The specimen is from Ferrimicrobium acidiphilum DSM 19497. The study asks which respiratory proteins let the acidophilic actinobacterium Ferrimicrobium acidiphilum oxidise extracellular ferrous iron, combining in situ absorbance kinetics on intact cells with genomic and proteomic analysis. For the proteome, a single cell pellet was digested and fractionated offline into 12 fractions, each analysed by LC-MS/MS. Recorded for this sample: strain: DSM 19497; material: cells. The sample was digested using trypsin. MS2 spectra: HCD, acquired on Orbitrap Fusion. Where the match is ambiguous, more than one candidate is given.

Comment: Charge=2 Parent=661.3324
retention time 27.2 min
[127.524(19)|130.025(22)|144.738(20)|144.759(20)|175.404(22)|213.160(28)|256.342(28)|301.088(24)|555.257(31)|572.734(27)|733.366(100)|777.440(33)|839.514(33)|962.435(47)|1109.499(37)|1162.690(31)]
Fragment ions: y7 733.366, y9 +ND 962.435, y10 +F 1109.499, y10(2+) 555.257, b2 +VL 213.160
Possible sequences:
- VLFNDPGTGVM(+15.99)R	good, 90%
Molecular formula: C57H92N16O18S; Calculated monoisotopic mass: 1320.6496 Da; Precursor error: +0.5 ppm; Explained intensity: 46%; Bond coverage: 3 of 11; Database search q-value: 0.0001; Protein's organism: Ferrimicrobium acidiphilum; Residues the ladder does not order: V1-L2, N4-D5, P6-R12